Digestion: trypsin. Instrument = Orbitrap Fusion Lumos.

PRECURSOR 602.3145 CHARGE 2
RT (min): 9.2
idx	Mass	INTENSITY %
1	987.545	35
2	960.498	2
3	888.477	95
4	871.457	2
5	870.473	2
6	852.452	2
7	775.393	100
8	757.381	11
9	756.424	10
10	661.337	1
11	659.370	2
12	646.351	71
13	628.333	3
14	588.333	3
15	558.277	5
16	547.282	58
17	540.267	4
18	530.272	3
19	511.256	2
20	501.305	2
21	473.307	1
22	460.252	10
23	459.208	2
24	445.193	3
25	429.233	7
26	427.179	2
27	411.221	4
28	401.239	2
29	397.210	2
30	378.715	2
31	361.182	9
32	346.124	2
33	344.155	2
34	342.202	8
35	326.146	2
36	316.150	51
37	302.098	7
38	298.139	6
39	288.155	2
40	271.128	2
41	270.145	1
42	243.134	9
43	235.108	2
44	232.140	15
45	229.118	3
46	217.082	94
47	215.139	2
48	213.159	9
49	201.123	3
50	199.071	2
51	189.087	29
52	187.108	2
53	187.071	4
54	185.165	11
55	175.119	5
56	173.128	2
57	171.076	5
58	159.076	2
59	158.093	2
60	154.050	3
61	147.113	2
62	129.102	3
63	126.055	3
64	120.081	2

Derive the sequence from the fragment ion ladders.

The 2+ precursor at m/z 602.3145 corresponds to a neutral mass of 1202.614 Da.

From the C-terminus, the y series, with water plus one proton (19.018) as its origin:
y1 175.119: +156.101 = R
y2 232.140: +57.021 = G
y3 361.182: +129.042 = E
y4 460.252: +99.070 = V
y5 547.282: +87.030 = S
y6 646.351: +99.069 = V
y7 775.393: +129.042 = E
y8 888.477: +113.084 = L/I
y9 987.545: +99.068 = V
Last y ion to MH+: 216.08 = tentatively D + T, or E + S, order unknown

b ions read from the N-terminal end; the starting point is a proton (1.007):
b2 217.082: +216.075 = tentatively D + T, or E + S, order unknown
b3 316.150: +99.068 = V
b4 429.233: +113.083 = L/I
b5 558.277: +129.044 = E

So far the sequence reads (216.075 Da)VLEVSVEGR, with masses in place of the unread parts. L = Leu or Ile.

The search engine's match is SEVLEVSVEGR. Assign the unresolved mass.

- SE: calculated 216.075, observed 216.075
Calculated mass 1202.614 Da; observed 1202.614 Da.

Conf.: 0.99
What each peak is:
- y1, 175.119
- y2, 232.140
- y3, 361.182
- y4, 460.252
- y5, 547.282
- y6, 646.351
- y7, 775.393
- y8, 888.477
- y9, 987.545
- b2, 217.082
- b3, 316.150
- b4, 429.233
- b5, 558.277
- y1-NH3, 158.093
- y3-NH3, 344.155
- y7-H2O, 757.381
- y8-H2O, 870.473
- y8-NH3, 871.457
- b2-H2O, 199.071
- b3-H2O, 298.139
- b4-H2O, 411.221
- b5-H2O, 540.267
- a2, 189.087
- a3, 288.155
- a4, 401.239
- internal-EG-CO, 159.076
- internal-VL-CO, 185.165
- internal-EG, 187.071
- internal-VS, 187.108
- internal-EV-CO, 201.123
- internal-VL, 213.159
- internal-LE-CO, 215.139
- internal-EV, 229.118
- internal-LE, 243.134
- internal-EVL, 342.202